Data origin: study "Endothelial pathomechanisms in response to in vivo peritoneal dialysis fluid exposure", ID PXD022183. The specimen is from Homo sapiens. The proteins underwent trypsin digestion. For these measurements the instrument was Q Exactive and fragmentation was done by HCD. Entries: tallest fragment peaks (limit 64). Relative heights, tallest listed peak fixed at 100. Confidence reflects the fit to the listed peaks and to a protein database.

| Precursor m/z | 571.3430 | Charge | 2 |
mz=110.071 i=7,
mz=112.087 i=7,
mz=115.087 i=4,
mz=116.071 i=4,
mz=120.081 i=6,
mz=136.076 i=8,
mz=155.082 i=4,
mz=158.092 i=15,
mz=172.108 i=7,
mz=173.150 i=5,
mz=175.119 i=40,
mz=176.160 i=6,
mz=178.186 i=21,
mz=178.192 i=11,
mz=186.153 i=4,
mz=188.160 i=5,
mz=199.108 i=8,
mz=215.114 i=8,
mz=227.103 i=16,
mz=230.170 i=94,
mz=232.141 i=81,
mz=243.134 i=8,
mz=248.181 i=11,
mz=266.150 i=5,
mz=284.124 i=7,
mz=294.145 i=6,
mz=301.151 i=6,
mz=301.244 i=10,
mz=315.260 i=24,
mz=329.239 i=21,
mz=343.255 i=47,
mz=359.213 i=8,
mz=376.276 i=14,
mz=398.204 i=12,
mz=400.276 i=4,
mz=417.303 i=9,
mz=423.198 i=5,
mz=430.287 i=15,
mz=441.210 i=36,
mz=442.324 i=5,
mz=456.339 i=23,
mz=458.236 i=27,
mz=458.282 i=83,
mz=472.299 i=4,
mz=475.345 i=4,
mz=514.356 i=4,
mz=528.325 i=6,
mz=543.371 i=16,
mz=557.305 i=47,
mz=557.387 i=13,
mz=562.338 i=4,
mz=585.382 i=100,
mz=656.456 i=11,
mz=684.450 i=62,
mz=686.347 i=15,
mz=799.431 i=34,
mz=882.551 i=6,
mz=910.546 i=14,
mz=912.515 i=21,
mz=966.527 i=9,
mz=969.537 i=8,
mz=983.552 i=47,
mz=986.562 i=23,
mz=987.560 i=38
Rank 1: [+229.1629]-LLEVPEGR, good, 95% / [+229.1629]-ILEVPEGR, speculative, 5%
Modified residues: a TMT 6/10/11-plex tag on the N-terminus; Molecular formula: C48[13C]4H89N12[15N]O15; Mass error: +0.8 ppm; Share of listed intensity explained: 61%; Bond coverage: 6 of 7; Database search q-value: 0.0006; Stretches of unproven order: P5-E6
Fragment annotation (top candidate):
- y(1) +R, 175.12
- y(2) +G, 232.14
- y(4) +PE, 458.24
- y(5) +V, 557.31
- y(6) +E, 686.35
- y(7) +L, 799.43
- b(1) +[+229.1629]-L, 343.26
- b(2) +L, 456.34
- b(3) +E, 585.38
- b(4) +V, 684.45
- b(6) +PE, 910.55
- y(1)-17, 158.09
- y(2)-17, 215.11
- y(4)-17, 441.21
- a(1), 315.26
- a(3), 557.39
- a(4), 656.46
- a(6), 882.55
- p-18^2, 562.34
- internal-PE-28, 199.11
- internal-PE, 227.10
- internal-LE, 243.13
- internal-PEG, 284.12
- imm. R-17, 112.09
- cleaved tag, 230.17